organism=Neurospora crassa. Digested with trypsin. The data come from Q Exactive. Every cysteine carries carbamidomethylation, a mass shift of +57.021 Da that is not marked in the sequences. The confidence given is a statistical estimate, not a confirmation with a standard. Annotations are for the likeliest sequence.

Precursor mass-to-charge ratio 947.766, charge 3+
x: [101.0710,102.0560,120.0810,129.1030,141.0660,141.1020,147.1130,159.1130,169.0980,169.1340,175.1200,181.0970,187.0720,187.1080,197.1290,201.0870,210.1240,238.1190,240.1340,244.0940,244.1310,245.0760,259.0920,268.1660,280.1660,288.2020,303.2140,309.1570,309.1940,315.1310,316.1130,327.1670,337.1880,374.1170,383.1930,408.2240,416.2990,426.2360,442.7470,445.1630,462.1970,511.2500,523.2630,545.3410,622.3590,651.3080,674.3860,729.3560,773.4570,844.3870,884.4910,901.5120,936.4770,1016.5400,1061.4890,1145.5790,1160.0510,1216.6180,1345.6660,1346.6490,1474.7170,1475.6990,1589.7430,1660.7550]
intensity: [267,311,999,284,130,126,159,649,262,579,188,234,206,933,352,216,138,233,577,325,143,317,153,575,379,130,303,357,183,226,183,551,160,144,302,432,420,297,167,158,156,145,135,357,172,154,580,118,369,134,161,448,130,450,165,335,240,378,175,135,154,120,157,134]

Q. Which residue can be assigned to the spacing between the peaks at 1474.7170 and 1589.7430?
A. Subtraction gives 115.0260, which matches the residue mass of aspartate (D) (115.0269).

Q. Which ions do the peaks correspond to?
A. 147.11 (y1) | 303.21 (y2) | 416.30 (y3) | 545.34 (y4) | 674.39 (y5) | 773.46 (y6) | 901.51 (y7) | 1016.54 (y8) | 1145.58 (y9) | 1216.62 (y10) | 1345.67 (y11) | 1474.72 (y12) | 1589.74 (y13) | 1660.76 (y14) | 1061.49 (y18++) | 187.11 (b2) | 129.10 (y1-H2O) | 884.49 (y7-NH3) | 442.75 (y7-NH3++) | 169.10 (b2-H2O) | 268.17 (b3-H2O) | 426.24 (b5-H3PO4) | 622.36 (b7-H3PO4) | 936.48 (b10-H3PO4) | 159.11 (a2) | 169.13 (PV-CO internal) | 187.07 (AD internal) | 197.13 (PV internal) | 201.09 (EA internal) | 244.09 (DQ internal) | 244.13 (SVG internal) | 245.08 (DE internal) | 259.09 (EE internal) | 315.13 (ADQ internal) | 316.11 (ADE internal) | 383.19 (PVAD internal) | 462.20 (ADQF internal) | 511.25 (PVADQ internal) | 101.07 (imm(Q)) | 102.06 (imm(E)) | 120.08 (imm(F))

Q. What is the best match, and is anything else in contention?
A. VSVGT(+79.97)PVADQFADEEAEDQVEELRK 0.95

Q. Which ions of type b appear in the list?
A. b2.

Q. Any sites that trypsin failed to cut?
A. Yes, 1; the enzyme did not cut after R24.

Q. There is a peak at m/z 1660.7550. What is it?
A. m/z 1660.7550, ion y14, the last 14 residues (ADEEAEDQVEELRK), charge 1+.